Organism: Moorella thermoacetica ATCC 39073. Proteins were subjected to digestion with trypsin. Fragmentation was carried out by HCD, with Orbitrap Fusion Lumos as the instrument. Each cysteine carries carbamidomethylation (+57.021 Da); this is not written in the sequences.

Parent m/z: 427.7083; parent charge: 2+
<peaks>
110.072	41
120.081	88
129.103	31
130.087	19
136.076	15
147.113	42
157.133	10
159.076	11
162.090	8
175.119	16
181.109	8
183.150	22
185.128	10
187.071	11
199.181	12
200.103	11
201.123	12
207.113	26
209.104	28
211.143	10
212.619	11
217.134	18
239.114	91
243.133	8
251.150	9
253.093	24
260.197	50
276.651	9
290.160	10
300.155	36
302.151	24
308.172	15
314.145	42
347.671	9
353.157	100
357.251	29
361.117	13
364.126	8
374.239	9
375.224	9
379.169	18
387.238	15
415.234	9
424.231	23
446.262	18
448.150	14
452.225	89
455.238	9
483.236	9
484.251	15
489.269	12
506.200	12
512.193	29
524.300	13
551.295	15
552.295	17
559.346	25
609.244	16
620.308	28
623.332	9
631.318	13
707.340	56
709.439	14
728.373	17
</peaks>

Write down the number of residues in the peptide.
7 residues.

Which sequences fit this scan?
FSMDNIK
Chance of being right: 99%

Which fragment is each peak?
[(120.081, "Imm-F"), (129.103, "y1-H2O"), (130.087, "y1-NH3"), (147.113, "y1"), (207.113, "a2"), (260.197, "y2"), (361.117, "int(MDN)"), (374.239, "y3"), (448.150, "int(SMDN)"), (489.269, "y4"), (620.308, "y5"), (707.340, "y6")]

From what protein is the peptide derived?
Radical SAM (Moth_0231, Q2RLX3), residues 376 to 382 (not unique: other genes encoding it, 2).

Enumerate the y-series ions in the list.
y1, y2, y3, y4, y5 and y6.

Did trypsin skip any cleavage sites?
Zero.